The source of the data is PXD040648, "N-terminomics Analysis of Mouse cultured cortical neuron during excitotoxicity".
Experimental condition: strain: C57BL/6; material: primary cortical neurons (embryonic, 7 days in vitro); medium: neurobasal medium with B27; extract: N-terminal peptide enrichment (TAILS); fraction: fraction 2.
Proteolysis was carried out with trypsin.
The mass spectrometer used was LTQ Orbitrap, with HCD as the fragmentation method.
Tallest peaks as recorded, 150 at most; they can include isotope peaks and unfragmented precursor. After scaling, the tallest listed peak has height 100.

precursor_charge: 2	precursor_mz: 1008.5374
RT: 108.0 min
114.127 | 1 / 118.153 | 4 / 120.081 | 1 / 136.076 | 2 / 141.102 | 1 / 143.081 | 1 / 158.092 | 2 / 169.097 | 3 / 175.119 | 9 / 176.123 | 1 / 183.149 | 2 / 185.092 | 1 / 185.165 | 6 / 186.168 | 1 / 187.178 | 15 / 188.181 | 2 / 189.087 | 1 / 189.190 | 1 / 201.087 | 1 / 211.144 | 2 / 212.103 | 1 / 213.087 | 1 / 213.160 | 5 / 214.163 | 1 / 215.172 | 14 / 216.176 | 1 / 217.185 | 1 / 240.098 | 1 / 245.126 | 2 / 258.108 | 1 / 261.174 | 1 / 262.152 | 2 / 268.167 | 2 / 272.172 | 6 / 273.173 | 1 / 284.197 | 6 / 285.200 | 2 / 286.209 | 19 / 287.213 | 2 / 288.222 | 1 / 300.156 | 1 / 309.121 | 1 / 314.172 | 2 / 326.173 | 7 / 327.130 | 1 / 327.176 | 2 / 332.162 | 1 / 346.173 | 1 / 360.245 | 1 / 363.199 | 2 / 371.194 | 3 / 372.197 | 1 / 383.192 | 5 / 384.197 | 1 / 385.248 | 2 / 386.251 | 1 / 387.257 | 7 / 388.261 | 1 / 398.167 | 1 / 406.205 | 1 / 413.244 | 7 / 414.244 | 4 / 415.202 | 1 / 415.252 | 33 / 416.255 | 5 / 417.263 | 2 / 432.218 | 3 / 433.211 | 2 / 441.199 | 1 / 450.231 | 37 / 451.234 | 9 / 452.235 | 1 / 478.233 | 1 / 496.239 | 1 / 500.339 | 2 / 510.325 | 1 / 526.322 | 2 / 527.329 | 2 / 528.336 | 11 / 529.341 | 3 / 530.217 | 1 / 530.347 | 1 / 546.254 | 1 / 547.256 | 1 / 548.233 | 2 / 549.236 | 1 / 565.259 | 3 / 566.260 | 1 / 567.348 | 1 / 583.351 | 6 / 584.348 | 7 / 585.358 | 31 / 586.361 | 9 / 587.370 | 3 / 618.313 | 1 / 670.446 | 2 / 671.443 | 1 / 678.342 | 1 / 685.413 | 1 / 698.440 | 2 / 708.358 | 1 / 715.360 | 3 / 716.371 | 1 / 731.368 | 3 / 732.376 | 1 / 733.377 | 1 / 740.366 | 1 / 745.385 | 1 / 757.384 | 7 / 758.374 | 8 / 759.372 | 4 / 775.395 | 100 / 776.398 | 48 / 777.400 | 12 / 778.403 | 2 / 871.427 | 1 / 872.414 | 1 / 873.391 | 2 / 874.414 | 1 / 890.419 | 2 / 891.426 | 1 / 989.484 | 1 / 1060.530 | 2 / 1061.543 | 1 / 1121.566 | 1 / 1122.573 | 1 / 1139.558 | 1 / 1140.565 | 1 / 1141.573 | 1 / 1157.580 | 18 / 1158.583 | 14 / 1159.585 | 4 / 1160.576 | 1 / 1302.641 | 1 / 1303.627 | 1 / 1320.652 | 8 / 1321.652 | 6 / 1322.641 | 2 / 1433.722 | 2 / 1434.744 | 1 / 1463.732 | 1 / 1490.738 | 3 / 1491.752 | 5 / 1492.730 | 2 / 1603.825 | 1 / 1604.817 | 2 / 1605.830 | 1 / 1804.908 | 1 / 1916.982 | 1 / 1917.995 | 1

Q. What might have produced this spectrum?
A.
1. [+28.0313]-AIAELGIYPAVDPLDSTSR, probability 90%

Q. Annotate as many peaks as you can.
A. immonium Y at 136.08; PA-28 internal at 141.10; y1-17 at 158.09; PA internal at 169.10; y1 at 175.12; y1 M+1 at 176.12; PL-28 internal at 183.15; DP-28 internal at 185.09; a2 at 185.17; a2 M+1 at 186.17; ST internal at 189.09; AE internal at 201.09; PL internal at 211.14; DP internal at 213.09; b2 at 213.16; b2 M+1 at 214.16; y2-17 at 245.13; y2 at 262.15; PAV internal at 268.17; b3 at 284.20; b3 M+1 at 285.20; ELG internal at 300.16; IAE internal at 314.17; DPL internal at 326.17; DPL internal M+1 at 327.18; YPA internal at 332.16; y3-17 at 346.17; y3 at 363.20; AELG internal at 371.19; AELG internal M+1 at 372.20; PAVD internal at 383.19; PAVD internal M+1 at 384.20; b4 at 413.24; y4-18 at 432.22; y4-17 at 433.21; DPLD internal at 441.20; y4 at 450.23; y4 M+1 at 451.23; y4 M+2 at 452.24; b5 at 526.32; y5-17 at 548.23; y5-17 M+1 at 549.24; y5 at 565.26; y5 M+1 at 566.26; b6 at 583.35; y6 at 678.34; y13-18(2+) at 708.36; y7-18 at 757.38; y7-17 at 758.37; y7-17 M+1 at 759.37; y7 at 775.40; y7 M+1 at 776.40; y7 M+2 at 777.40; y7 M+3 at 778.40; y8-18 at 872.41; y8-17 at 873.39; y8 at 890.42; y8 M+1 at 891.43; y9 at 989.48; y10 at 1060.53; y11-18 at 1139.56; y11-18 M+1 at 1140.57; y11-18 M+2 at 1141.57; y11 at 1157.58; y11 M+1 at 1158.58; y11 M+2 at 1159.59; y12-18 at 1302.64; y12-17 at 1303.63; y12 at 1320.65; y12 M+1 at 1321.65; y13 at 1433.72; y14 at 1490.74; y14 M+1 at 1491.75; y15 at 1603.83; y18 at 1916.98; y18 M+1 at 1918.00

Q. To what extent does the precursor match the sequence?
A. Computed m/z 1008.5360, giving +1.4 ppm error.

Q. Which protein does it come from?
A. ATP synthase F(1) complex catalytic subunit beta, mitochondrial (Atp5f1b, P56480), residues 388 to 406.

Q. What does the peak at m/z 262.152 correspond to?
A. mz=262.152; ion=y2; description=the last 2 residues (SR), charge 1+